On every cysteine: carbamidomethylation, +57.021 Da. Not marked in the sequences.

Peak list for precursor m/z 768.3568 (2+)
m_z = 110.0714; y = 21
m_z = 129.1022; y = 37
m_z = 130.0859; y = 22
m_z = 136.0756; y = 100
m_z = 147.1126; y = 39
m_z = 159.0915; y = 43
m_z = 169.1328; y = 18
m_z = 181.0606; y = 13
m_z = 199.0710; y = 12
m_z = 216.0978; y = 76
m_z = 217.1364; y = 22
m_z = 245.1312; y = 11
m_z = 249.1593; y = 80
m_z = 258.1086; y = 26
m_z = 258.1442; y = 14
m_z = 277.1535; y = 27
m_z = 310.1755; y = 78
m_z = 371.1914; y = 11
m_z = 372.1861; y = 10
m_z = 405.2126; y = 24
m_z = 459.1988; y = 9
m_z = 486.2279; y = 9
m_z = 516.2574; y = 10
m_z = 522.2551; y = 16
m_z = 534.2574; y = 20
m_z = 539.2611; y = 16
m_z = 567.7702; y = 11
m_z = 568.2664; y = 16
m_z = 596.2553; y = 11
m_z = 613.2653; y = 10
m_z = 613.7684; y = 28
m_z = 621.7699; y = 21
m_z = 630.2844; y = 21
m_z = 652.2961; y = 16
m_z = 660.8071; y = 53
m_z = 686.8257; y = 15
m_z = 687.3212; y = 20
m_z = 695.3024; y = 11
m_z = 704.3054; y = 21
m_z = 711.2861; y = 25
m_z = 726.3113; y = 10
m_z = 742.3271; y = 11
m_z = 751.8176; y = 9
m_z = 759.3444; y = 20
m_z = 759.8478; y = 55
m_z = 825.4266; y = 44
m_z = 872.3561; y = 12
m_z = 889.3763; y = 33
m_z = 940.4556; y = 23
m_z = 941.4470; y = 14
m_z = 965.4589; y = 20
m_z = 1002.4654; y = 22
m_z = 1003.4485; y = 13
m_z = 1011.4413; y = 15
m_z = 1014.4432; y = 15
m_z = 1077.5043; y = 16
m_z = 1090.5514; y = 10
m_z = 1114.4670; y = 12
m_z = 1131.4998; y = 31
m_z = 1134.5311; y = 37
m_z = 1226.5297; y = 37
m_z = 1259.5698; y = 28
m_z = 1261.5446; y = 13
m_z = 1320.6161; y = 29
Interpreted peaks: y1 147.1126, y2 310.1755, y4 522.2551, y6 825.4266, y7 940.4556, y8 1077.5043, y8++ 539.2611, y9 1134.5311, y9++ 567.7702, y10 1320.6161, y10++ 660.8071, b2 216.0978, b4 459.1988, b5 596.2553, b6 711.2861, b8 1014.4432, b10 1226.5297, b10++ 613.7684, b11++ 695.3024, y1-H2O 129.1022, y1-NH3 130.0859, y10-NH3++ 652.2961, b2-NH3 199.0710, precursor-H2O++ 759.3444, precursor-NH3++ 759.8478, internal-DFRP 516.2574, immonium H 110.0714, immonium Y 136.0756, immonium W 159.0915
Matches:
1. SQWGHDFRPDYK, probability 99%
Mods: none | Precursor error: +2.4 ppm | Cleavages seen: 8 of 11 | From protein: ATP-dependent DNA helicase Q1 (RECQL, P46063) | Protein positions: 225-236 | Taxon: Homo sapiens | Observed mass: 1534.699 Da

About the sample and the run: The sample was prepared from Homo sapiens. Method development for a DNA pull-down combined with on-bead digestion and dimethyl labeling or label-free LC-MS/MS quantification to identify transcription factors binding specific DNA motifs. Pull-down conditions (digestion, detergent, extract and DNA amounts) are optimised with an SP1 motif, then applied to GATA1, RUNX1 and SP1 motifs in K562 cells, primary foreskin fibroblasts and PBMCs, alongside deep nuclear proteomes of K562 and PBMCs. Experimental condition: material: peripheral blood mononuclear cell nuclear extract; treatment: none (nuclear proteome); extract: nuclear extract, FASP digest; method: label-free, SAX fractionation; fraction: SAX pH 8. Acquired with HCD fragmentation.